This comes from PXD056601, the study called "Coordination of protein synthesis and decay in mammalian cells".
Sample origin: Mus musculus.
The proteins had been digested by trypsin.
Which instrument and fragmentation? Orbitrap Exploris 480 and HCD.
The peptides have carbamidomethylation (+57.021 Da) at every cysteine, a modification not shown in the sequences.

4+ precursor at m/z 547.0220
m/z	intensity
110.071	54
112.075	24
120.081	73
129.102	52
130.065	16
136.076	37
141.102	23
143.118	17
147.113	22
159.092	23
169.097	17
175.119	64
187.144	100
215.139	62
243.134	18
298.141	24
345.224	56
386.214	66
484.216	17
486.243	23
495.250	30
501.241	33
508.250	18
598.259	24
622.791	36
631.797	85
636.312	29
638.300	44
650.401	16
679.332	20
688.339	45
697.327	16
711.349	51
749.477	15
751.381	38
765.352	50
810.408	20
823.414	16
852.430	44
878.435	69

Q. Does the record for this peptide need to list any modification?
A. Negative.

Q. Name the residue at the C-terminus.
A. Residue: arginine (R).

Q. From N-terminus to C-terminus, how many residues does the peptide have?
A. It contains 20 residues.

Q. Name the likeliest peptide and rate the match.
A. LPAEWNVLGTDHTLHDGGPR (confidence 99%)

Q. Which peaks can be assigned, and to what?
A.
ion	m/z
int. TL-CO	187.144
y12++	631.797
y4	386.214
y1	175.119
int. TL	215.139
immonium H	110.071
b6	711.349
y13++	688.339
y8	852.430
y6	638.300
y7	751.381
y12-H2O++	622.791
y5	501.241
y9++	495.250
int. PAEWN	598.259
int. PAE	298.141
immonium W	159.092
y9-H2O++	486.243
int. PA-CO	141.102
b7	810.408
y13-H2O++	679.332
int. PA	169.097
y5-NH3	484.216
int. PAEWNV	697.327